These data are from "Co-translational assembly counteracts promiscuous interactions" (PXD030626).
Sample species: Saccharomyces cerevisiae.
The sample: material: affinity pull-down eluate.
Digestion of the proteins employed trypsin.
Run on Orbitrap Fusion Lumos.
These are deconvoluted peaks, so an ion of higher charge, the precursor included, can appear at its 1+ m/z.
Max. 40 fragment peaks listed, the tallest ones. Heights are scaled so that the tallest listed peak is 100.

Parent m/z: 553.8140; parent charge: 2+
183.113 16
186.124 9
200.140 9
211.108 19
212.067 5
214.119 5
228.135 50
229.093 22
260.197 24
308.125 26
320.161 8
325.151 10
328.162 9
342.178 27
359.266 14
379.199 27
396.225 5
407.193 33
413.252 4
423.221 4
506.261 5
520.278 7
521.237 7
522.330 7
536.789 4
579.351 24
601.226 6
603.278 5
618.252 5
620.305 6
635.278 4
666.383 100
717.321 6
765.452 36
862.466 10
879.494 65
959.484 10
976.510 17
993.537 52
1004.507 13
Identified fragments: y6 666.38, y8 879.49, y9 993.54, b2 228.14, y7 765.45, internal-VSGY 407.19, b3 342.18, internal-SGY 308.13, y2 260.20, y5 579.35, internal-NN 229.09, b2-NH3 211.11, y9-NH3 976.51, y3 359.27, y8-NH3 862.47, b3-NH3 325.15, internal-NV-CO 186.12, internal-NNV 328.16, a2 200.14, internal-GYV 320.16, y4 522.33, internal-NV 214.12
Leading candidate: INNVSGYVIK
Reliability: 99%
Mods: none
Molecular formula: C50H83N13O15
Calculated monoisotopic mass: 1105.6132 Da
Precursor mass error: +0.3 ppm
Bond coverage: 8 of 9
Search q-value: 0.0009
Source protein: Acetyl-CoA carboxylase (ACC1, Q00955)
Protein positions: 1444-1453
Species: Saccharomyces cerevisiae
Measured neutral mass: 1105.613 Da
Specificity: one end was not made by the enzyme